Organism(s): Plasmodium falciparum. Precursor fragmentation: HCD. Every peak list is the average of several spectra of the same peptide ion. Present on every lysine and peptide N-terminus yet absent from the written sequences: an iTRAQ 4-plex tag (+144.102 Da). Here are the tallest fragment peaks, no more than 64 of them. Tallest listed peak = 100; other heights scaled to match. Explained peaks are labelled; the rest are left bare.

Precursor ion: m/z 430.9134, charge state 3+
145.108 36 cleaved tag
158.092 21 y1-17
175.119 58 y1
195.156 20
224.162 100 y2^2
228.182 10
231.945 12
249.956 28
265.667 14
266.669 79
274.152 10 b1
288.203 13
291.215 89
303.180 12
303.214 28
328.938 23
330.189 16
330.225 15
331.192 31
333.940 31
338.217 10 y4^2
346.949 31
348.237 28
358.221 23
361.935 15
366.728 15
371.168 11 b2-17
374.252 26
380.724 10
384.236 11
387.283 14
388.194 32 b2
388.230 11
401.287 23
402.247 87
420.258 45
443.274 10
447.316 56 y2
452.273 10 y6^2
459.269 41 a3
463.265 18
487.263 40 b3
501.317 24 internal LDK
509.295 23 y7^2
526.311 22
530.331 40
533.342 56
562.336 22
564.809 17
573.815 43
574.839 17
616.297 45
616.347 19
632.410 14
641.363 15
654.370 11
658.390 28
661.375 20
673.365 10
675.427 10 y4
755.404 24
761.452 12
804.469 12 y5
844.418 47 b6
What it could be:
- ENVELDKR (99%)
PTMs: only the fixed ones
Molecular formula: C49[13C]6H95N15[15N]2O18
Calculated mass: 1289.7183 Da
Explained intensity: 31%
Backbone bonds with an ion: 6 of 7
Order not fixed by the main ion series: L5-D6